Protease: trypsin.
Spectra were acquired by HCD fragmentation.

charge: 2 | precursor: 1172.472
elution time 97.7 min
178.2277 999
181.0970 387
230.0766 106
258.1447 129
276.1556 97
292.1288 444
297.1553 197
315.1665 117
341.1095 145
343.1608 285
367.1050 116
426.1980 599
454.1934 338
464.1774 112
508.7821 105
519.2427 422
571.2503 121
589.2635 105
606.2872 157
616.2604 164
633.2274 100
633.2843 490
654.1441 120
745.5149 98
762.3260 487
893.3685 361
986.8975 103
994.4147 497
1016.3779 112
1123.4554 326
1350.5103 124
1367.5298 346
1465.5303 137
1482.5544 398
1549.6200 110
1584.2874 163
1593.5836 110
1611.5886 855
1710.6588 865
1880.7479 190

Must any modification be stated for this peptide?
Modifications to report: none.

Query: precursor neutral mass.
It is 2342.929 Da, since (m/z − 1.00728) × 2 gives that value.

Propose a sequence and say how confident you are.
YQGDGIVEDDEETMENNEEK
Assignment confidence: 99%
Alternative assignments: none in contention

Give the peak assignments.
230.0766 → GDG internal
258.1447 → y2-H2O
276.1556 → y2
292.1288 → b2
343.1608 → GDGI internal
464.1774 → b4
519.2427 → y4
633.2843 → y5
762.3260 → y6
893.3685 → y7
994.4147 → y8
1123.4554 → y9
1367.5298 → y11
1465.5303 → y12-NH3
1482.5544 → y12
1593.5836 → y13-H2O
1611.5886 → y13
1710.6588 → y14